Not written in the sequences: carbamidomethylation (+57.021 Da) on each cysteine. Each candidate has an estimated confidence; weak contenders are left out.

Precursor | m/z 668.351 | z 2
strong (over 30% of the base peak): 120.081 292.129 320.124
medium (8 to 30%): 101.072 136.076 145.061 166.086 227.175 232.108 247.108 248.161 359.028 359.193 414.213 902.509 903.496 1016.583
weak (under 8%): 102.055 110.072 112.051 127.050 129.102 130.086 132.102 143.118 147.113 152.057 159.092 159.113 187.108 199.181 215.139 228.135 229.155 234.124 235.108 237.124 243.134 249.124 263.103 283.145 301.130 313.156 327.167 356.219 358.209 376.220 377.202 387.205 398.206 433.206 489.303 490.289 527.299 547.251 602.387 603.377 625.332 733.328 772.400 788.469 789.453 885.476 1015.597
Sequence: M[+15.9949]ATLTGAQGIATGK
Estimated confidence: 55%
Observed mass: 1334.687 Da
Labelled peaks: 292.129 (a3), 320.124 (b3), 903.496 (y10), 1016.583 (y11), 359.193 (y4-NH3), 101.072 (imm(Q)), 147.113 (y1), 489.303 (y5), 129.102 (y1-H2O), 376.220 (y4), 358.209 (y4-H2O), 130.086 (y1-NH3), 433.206 (b4), 885.476 (y10-H2O), 187.108 (y2-NH3)

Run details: This sample is of Mus musculus origin. Conditions of this sample: strain: NOD; material: pancreatic islets. Proteins were proteolysed with trypsin. Instrument = timsTOF. Where isotope peaks gave a fragment's charge, it was converted to its singly charged m/z.